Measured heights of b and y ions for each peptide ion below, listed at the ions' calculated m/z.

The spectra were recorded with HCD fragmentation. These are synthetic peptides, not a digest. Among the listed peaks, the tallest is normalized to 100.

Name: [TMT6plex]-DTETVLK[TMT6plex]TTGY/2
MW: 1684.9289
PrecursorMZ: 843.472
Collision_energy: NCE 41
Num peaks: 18
182.081 2 y1
239.103 2 y2
345.197 57 b1
446.245 24 b2
575.287 67 b3
623.376 23 b7 2+
673.900 7 b8 2+
676.335 100 b4
724.424 2 b9 2+
752.935 3 b10 2+
775.404 77 b5
798.456 24 y5
888.488 38 b6
911.540 16 y6
1010.608 5 y7
1111.656 5 y8
1240.699 2 y9
1341.746 3 y10

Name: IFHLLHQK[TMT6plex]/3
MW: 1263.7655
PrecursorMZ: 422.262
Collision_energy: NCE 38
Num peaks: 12
321.200 55 y3 2+
376.276 95 y1
377.742 9 y4 2+
398.219 62 b3
434.284 12 y5 2+
502.814 19 y6 2+
504.334 100 y2
511.303 10 b4
576.348 7 y7 2+
641.393 51 y3
754.477 36 y4
867.561 10 y5

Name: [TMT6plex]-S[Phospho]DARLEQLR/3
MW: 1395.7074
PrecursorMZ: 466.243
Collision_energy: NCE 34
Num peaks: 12
175.119 6 y1
370.171 2 b4 2+
397.169 1 b1
407.748 2 y6 2+
416.262 4 y3
443.267 100 y7 2+
491.234 1 b6 2+
500.780 2 y8 2+
512.195 10 b2
545.304 4 y4
555.263 2 b7 2+
658.388 5 y5

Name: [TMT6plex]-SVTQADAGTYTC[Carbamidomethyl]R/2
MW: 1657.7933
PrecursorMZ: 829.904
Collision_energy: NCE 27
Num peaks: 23
175.119 13 y1
317.202 18 b1
335.150 5 y2
416.271 23 b2
436.197 3 y3
517.318 13 b3
599.261 4 y4
645.377 13 b4
716.414 10 b5
757.330 8 y6
828.367 100 y7
831.441 99 b6
902.478 11 b7
943.394 10 y8
959.500 4 b8
1014.431 13 y9
1060.547 11 b9
1142.490 10 y10
1223.611 7 b10
1243.537 25 y11
1324.658 6 b11
1342.606 12 y12
1484.689 5 b12

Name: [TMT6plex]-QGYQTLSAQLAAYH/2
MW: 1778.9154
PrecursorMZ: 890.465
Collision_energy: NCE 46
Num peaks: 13
156.077 100 y1
319.140 10 y2
358.229 21 b1
390.177 2 y3
415.250 26 b2
461.214 2 y4
578.314 31 b3
706.372 39 b4
807.420 29 b5
920.504 11 b6
1007.536 10 b7
1078.573 4 b8
1206.632 4 b9

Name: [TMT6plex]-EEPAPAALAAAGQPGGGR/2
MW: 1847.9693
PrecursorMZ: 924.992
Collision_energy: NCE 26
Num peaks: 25
175.119 3 y1
359.213 25 b1
443.236 21 y5
488.255 100 b2
571.295 1 y6
585.308 3 b3
597.323 3 y14 2+
628.316 10 y7
656.345 33 b4
681.368 3 y16 2+
699.353 7 y8
745.889 3 y17 2+
770.390 7 y9
824.435 4 b6
841.427 10 y10
895.472 10 b7
954.512 6 y11
1025.549 6 y12
1079.593 4 b9
1150.631 4 b10
1193.639 21 y14
1221.668 4 b11
1264.676 3 y15
1361.728 42 y16
1490.771 6 y17

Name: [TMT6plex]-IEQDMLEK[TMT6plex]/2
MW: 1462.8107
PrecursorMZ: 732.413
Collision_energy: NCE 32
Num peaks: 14
343.254 68 b1
376.276 86 y1
472.297 64 b2
505.318 34 y2
600.355 17 b3
618.402 32 y3
715.382 100 b4
749.443 90 y4
846.423 38 b5
864.470 31 y5
959.507 32 b6
992.528 41 y6
1088.550 49 b7
1121.571 70 y7

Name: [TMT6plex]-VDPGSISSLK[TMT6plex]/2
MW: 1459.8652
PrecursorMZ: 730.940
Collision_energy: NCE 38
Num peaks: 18
329.239 23 b1
376.276 22 y1
444.266 100 b2
489.360 6 y2
509.311 1 y8 2+
576.392 7 y3
598.340 1 b4
663.424 11 y4
685.372 4 b5
776.508 3 y5
798.456 2 b6
863.540 3 y6
885.488 1 b7
920.561 2 y7
972.520 2 b8
1017.614 28 y8
1085.604 1 b9
1132.641 4 y9

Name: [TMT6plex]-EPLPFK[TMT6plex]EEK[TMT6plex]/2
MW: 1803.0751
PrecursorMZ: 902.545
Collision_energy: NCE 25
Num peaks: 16
359.213 66 b1
376.276 14 y1
456.266 4 b2
505.318 10 y2
569.350 25 b3
618.374 20 y6 2+
634.361 6 y3
714.911 11 b8 2+
723.442 100 y8 2+
813.471 8 b5
1138.687 4 y5
1235.740 33 y6
1299.771 6 b7
1348.824 4 y7
1428.814 9 b8
1445.877 53 y8

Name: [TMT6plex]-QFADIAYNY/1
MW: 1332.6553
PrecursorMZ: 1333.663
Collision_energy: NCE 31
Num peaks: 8
358.229 17 b1
505.297 13 b2
576.334 12 b3
691.361 100 b4
804.445 39 b5
875.482 44 b6
1038.546 14 b7
1152.589 10 b8

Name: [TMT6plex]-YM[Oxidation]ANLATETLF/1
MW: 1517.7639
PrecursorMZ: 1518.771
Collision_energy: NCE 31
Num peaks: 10
393.234 73 b1
540.269 37 b2
611.306 29 b3
725.349 92 b4
838.433 92 b5
909.470 100 b6
1010.518 38 b7
1139.560 69 b8
1240.608 58 b9
1353.692 21 b10